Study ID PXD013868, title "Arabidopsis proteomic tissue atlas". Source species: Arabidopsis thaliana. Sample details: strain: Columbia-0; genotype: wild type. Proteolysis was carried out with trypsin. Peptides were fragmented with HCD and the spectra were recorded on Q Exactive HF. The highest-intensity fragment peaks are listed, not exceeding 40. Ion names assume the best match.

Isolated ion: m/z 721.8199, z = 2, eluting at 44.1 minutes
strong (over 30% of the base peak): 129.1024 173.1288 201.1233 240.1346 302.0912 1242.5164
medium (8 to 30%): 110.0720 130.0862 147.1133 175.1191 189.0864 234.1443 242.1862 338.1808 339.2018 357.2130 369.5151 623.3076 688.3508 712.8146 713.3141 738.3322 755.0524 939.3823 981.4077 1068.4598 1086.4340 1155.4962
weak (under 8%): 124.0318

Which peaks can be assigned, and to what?
175.1191 (y1 +R), 338.1808 (y2 +Y), 623.3076 (y5 +GDI), 738.3322 (y6 +D), 981.4077 (y9 +GDA), 1068.4598 (y10 +S), 1155.4962 (y11 +S), 1242.5164 (y12 +S), 201.1233 (b2 +SI), 173.1288 (a2), 712.8146 (precursor-H2O++), 713.3141 (precursor-NH3++)

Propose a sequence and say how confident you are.
* SISSSGDADGDIYR - 99%

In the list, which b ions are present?
b2.

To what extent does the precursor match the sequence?
The computed m/z is 721.8233; the error is therefore -4.8 ppm.

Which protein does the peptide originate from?
Protein INCREASED PETAL GROWTH ANISOTROPY 1 (IPGA1, Q8L7S5), residues 237 to 250; it is shared, with other genes numbering 1.